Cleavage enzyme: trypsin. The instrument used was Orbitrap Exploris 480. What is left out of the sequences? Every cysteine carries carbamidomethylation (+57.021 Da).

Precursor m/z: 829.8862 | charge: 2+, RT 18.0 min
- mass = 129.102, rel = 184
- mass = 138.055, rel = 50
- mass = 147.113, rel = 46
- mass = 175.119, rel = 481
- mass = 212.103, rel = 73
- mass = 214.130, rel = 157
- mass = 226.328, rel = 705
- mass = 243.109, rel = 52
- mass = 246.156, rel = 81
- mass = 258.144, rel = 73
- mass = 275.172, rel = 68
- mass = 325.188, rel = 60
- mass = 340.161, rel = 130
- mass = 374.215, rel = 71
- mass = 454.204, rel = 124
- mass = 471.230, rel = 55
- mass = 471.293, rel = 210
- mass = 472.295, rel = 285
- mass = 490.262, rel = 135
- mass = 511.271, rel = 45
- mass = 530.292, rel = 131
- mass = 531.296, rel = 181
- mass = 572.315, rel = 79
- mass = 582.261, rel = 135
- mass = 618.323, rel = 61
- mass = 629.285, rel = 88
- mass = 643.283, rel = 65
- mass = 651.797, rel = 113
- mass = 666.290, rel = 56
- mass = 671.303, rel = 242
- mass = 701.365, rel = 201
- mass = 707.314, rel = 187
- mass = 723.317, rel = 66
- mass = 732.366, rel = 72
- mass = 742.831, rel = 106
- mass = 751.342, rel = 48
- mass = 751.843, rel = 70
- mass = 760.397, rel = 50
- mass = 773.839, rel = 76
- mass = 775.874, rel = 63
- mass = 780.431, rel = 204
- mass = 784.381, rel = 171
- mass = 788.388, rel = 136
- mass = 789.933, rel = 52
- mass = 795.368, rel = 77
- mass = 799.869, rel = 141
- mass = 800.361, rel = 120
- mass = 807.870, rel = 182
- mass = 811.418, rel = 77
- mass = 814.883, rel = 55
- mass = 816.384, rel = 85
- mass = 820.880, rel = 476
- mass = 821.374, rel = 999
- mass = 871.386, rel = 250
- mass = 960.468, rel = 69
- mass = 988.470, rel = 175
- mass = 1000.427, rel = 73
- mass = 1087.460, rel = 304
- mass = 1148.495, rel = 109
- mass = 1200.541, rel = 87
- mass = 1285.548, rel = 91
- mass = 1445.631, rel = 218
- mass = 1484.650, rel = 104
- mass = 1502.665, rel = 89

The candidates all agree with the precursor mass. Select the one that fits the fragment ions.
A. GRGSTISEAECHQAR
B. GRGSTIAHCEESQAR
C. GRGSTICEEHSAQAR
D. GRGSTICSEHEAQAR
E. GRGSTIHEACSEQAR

A, sequence GRGSTISEAECHQAR. The b and y ion matches total 21 for A, 14 for B, 14 for C, 14 for D and 14 for E.

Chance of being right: 0.99
Identified fragments: 175.119 -> y1 | 246.156 -> y2 | 374.215 -> y3 | 511.271 -> y4 | 671.303 -> y5 | 871.386 -> y7 | 1000.427 -> y8 | 1087.460 -> y9 | 1200.541 -> y10 | 1445.631 -> y13 | 723.317 -> y13^2 | 214.130 -> b2 | 572.315 -> b6 | 788.388 -> b8 | 988.470 -> b10 | 1148.495 -> b11 | 1285.548 -> b12 | 643.283 -> b12^2 | 707.314 -> b13^2 | 1484.650 -> b14 | 742.831 -> b14^2 | 760.397 -> a8 | 960.468 -> a10 | 820.880 -> parent-H2O^2 | 821.374 -> parent-NH3^2